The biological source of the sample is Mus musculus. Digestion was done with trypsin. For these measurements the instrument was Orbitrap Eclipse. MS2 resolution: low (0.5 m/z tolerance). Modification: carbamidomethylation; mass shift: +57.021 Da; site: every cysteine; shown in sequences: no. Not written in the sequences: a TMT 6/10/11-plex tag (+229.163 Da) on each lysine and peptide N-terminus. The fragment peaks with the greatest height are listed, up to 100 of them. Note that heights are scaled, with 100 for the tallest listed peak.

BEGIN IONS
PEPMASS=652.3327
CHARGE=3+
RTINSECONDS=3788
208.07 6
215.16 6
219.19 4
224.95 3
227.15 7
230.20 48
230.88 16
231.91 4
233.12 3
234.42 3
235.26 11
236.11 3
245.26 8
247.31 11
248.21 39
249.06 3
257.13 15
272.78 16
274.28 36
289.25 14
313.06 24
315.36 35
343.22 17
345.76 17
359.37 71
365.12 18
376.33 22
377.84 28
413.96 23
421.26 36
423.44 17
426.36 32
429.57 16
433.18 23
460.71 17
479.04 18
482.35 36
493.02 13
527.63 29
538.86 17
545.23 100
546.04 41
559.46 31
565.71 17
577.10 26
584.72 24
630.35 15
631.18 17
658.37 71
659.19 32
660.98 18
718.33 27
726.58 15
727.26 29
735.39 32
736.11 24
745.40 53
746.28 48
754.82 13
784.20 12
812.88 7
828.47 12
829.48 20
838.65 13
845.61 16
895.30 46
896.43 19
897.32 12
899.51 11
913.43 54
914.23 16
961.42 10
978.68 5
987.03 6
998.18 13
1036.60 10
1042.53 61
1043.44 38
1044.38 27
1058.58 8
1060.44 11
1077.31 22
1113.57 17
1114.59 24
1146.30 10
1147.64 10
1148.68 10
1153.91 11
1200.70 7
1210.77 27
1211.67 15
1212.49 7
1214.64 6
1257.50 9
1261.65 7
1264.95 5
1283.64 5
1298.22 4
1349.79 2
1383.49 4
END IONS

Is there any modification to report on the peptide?
No, none to report.

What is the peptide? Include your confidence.
EWISPAFCQWFVR
Match confidence: near certain

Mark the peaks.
{"545.23": "b2", "658.37": "b3", "1042.53": "y7", "913.43": "b6", "745.40": "b4", "895.30": "y6", "546.04": "b2 iso1", "1043.44": "y7 iso1", "274.28": "y2", "421.26": "y3", "735.39": "y5", "659.19": "b3 iso1", "718.33": "y5-NH3", "896.43": "y6 iso1", "1113.57": "y8", "257.13": "y2-NH3", "630.35": "a3", "1060.44": "b7"}